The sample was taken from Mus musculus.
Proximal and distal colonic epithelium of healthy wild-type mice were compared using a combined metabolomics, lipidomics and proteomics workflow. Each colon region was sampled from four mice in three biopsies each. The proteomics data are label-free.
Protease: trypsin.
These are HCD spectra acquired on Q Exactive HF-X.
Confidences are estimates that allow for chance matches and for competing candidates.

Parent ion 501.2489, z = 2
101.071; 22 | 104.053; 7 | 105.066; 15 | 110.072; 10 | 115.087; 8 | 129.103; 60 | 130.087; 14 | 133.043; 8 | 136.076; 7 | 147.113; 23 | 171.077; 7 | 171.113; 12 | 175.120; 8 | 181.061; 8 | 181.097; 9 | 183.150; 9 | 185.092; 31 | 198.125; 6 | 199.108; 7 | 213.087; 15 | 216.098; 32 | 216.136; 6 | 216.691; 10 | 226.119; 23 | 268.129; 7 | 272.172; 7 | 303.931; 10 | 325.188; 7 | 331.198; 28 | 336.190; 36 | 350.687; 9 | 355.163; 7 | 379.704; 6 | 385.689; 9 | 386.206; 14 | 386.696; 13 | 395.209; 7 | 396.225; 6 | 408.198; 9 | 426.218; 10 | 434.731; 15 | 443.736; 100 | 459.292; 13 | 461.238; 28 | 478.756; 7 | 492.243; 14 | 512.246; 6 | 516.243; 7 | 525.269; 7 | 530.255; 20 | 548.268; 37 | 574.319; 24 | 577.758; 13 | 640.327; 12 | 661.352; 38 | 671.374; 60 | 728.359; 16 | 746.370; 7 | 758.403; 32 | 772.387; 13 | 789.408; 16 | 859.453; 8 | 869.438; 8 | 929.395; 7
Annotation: 101.071 is imm(Q) | 129.103 is y(1)-H2O | 130.087 is y(1)-NH3 | 147.113 is y(1) | 185.092 is a(2) | 213.087 is b(2) | 216.136 is y(2)-H2O | 331.198 is y(3) | 386.206 is y(7)-H2O(2+) | 386.696 is y(7)-NH3(2+) | 395.209 is y(7)(2+) | 434.731 is y(8)-H2O(2+) | 443.736 is y(8)(2+) | 459.292 is y(4) | 492.243 is precursor-H2O(2+) | 574.319 is y(5) | 661.352 is y(6) | 772.387 is y(7)-NH3 | 789.408 is y(7) | 869.438 is y(8)-NH3
Proposed peptide: DPQSDKPSK (prob. 0.99)
Chemical formula: C41H68N12O17; Monoisotopic mass: 1000.4825 Da; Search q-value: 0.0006; Protein match: Actin-related protein 2/3 complex subunit 3 (Arpc3, Q9JM76); Cleavage: one end was not made by the enzyme; Stretches of unproven order: P7-S8